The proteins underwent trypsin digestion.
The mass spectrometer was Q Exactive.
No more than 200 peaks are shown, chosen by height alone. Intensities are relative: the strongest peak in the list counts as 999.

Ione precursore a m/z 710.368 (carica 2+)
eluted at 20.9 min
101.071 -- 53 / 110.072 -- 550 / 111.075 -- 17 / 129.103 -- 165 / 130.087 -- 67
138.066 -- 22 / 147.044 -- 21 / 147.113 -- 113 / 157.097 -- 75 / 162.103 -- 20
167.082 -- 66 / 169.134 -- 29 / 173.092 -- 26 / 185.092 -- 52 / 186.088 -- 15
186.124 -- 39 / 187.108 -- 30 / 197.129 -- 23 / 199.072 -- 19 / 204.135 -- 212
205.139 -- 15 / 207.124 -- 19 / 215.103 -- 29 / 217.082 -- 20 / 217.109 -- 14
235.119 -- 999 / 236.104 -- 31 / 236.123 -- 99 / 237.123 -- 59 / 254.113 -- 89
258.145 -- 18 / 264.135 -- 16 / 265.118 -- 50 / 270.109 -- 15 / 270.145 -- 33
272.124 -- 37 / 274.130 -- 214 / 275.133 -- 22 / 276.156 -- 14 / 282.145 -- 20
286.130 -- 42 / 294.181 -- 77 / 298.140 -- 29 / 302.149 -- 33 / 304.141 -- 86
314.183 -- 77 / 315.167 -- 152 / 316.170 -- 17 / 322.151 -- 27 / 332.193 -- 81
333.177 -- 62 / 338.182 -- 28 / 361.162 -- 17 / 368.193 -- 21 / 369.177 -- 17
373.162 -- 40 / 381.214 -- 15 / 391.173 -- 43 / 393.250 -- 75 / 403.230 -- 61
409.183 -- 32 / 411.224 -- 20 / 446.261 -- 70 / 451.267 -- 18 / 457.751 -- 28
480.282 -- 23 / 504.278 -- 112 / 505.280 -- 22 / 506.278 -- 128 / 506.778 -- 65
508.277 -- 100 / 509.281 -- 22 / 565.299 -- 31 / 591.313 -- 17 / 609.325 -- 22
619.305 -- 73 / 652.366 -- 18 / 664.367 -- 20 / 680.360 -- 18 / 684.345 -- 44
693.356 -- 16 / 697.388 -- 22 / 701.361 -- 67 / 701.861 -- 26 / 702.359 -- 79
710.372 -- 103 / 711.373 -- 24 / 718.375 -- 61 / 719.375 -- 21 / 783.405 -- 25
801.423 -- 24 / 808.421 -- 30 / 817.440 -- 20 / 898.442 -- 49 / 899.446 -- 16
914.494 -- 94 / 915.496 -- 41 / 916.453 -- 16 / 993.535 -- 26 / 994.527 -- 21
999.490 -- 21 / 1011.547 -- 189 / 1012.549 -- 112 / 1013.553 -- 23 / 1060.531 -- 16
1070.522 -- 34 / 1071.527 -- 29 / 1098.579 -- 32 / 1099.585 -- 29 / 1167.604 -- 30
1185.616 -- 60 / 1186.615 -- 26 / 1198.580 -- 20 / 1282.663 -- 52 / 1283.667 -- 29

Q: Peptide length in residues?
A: 14 residues in total.

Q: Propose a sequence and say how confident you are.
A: {"HPSSPPVVDTAQGK": 0.99}

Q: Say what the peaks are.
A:
235.119: b2+
110.072: immonium H
204.135: y2+
1011.547: y10+
129.103: y1-H2O+
315.167: y3-NH3+
506.278: y10++
147.113: y1+
504.278: y5+
1012.549: y10+ 13C
508.277: internal PPVVD
236.123: b2+ 13C
914.494: y9+
254.113: internal PSS-H2O
304.141: b3-H2O+
332.193: y3+
702.359: b7+
294.181: internal PPV
314.183: y3-H2O+
157.097: internal PS-CO
393.250: internal PPVV
619.305: y6+
130.087: y1-NH3+
701.361: precursor-H2O++
167.082: internal PS-H2O
506.778: y10++ 13C
403.230: y4+
718.375: y7+
1185.616: y12+
101.071: immonium Q
1282.663: y13+
185.092: internal PS
898.442: b9-H2O+
684.345: b7-H2O+
391.173: b4-H2O+
915.496: y9+ 13C
186.124: y2-H2O+
272.124: internal PSS
1070.522: b11-H2O+
1098.579: y11+
409.183: b4+
565.299: internal PSSPPV
1167.604: y12-H2O+
187.108: y2-NH3+
169.134: internal PV-CO
1071.527: b11-H2O+ 13C
1099.585: y11+ 13C
215.103: internal VD
1283.667: y13+ 13C
457.751: y9++
322.151: b3+
173.092: internal TA
993.535: y10-H2O+
701.861: precursor-H2O++ 13C
1186.615: y12+ 13C
801.423: b8+
197.129: internal PV
1013.553: y10+ 13C2
505.280: y5+ 13C
609.325: internal PPVVDT
509.281: internal PPVVD 13C
999.490: b10-H2O+
719.375: y7+ 13C
817.440: y8+
282.145: internal SPP
411.224: internal PVVD
1198.580: b12-H2O+
217.082: internal DT
199.072: internal DT-H2O
207.124: a2+
111.075: immonium H 13C
369.177: internal PSSP
316.170: y3-NH3+ 13C
264.135: internal SPP-H2O
899.446: b9-H2O+ 13C
916.453: b9+
381.214: internal SPPV
205.139: y2+ 13C
186.088: internal QG
217.109: b2-H2O+

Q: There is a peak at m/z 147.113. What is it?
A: The peak at m/z 147.113 is y1+: the last residue (K), charge 1+.

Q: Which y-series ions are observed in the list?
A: y1, y2, y3, y4, y5, y6, y7, y8, y9, y10, y11, y12 and y13.